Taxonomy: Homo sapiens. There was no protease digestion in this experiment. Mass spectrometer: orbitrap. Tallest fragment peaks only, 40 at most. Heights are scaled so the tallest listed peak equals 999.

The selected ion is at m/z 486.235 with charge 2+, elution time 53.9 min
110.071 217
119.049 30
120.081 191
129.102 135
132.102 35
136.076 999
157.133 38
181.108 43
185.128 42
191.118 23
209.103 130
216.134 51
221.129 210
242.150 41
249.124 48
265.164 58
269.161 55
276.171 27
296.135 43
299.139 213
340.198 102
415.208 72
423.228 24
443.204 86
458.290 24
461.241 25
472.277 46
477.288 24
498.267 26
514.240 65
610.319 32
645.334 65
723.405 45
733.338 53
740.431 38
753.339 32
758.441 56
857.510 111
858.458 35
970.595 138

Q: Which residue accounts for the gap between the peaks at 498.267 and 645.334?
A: The distance between the peaks is 147.067, which fits the residue mass of phenylalanine (F), 147.068.

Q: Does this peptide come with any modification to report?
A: Negative.

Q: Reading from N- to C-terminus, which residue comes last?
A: Leucine or isoleucine, written L/I.

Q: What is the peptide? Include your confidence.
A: YYFSAHAL, very high, 98%

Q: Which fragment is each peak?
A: 136.08 (imm. Y), 110.07 (imm. H), 299.14 (a2), 120.08 (imm. F), 209.10 (int. AH), 340.20 (y3), 443.20 (int. FSAH), 645.33 (y6), 181.11 (int. AH-CO), 296.14 (int. SAH), 185.13 (y2-H2O), 132.10 (y1), 498.27 (y5)